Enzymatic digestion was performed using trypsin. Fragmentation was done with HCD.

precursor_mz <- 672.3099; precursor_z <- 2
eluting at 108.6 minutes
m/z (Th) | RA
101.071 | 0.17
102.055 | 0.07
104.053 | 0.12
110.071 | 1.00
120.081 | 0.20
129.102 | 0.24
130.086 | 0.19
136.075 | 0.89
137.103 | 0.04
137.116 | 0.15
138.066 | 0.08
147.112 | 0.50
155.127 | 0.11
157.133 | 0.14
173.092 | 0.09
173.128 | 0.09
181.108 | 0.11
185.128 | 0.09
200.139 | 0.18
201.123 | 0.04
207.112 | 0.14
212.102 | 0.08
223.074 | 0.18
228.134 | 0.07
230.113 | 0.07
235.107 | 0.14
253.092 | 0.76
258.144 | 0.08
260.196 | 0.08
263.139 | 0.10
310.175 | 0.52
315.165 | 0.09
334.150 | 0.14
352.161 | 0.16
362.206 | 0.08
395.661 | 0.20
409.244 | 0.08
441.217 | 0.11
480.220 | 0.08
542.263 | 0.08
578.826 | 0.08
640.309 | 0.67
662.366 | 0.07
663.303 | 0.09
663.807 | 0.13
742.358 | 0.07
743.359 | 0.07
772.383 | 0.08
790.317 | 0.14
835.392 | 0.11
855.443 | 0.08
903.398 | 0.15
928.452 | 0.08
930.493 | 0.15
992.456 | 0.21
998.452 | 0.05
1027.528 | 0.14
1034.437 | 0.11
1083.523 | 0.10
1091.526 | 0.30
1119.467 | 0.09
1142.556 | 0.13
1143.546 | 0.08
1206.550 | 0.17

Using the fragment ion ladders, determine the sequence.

The precursor ion (m/z 672.3099, charge 2+) has a neutral mass of 1342.605 Da.

y ladder (C-terminus first), start = water + proton (19.018):
y1 147.112: +128.094 = K
y2 310.175: +163.063 = Y
y3 441.217: +131.042 = M
y? 992.456: +551.239 = a stretch that the mass alone does not identify
y? 1091.526: +99.070 = V
y? 1206.550: +115.024 = D
The whole peptide (MH+) lies 137.06 above the last y ion, matching H

b series (read from the N-terminus; start 1.007, a proton):
b2 253.092: +252.085 = a gap, perhaps D + H
b3 352.161: +99.069 = V
b? 480.220: +128.059 = a gap, perhaps Q, or A + G
b? 790.317: +310.097 = a gap, perhaps M(+15.99) + Y
b? 903.398: +113.081 = L/I
b? 1034.437: +131.039 = M
Whole peptide (MH+, less water) minus the last b ion: 291.16 = a gap, perhaps K + Y

Reading, N- to C-terminus: HDV<gap 128.059><gap 310.097>LMYK (unresolved stretches are given as masses). L is written for L/I.

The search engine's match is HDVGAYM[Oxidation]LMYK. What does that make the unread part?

128.059 Da is GA, whose residues add up to 128.059.
310.097 Da is YM[Oxidation], whose residues add up to 310.099.
Whole peptide: calculated 1342.605 Da, measured 1342.605.

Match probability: 99%
Peak assignments: 104.053: immonium M; 110.071: immonium H; 129.102: y1-H2O; 130.086: y1-NH3; 136.075: immonium Y; 147.112: y1; 207.112: internal AY-CO; 228.134: internal VGA; 235.107: internal AY; 253.092: b2; 310.175: y2; 334.150: b3-H2O; 352.161: b3; 395.661: b7++; 441.217: y3; 480.220: b5; 640.309: precursor-CH4SO++; 663.303: precursor-H2O++; 663.807: precursor-H2O++ isotope; 790.317: b7; 903.398: b8; 928.452: y8-CH4SO; 992.456: y8; 1027.528: y9-CH4SO; 1034.437: b9; 1091.526: y9; 1142.556: y10-CH4SO; 1206.550: y10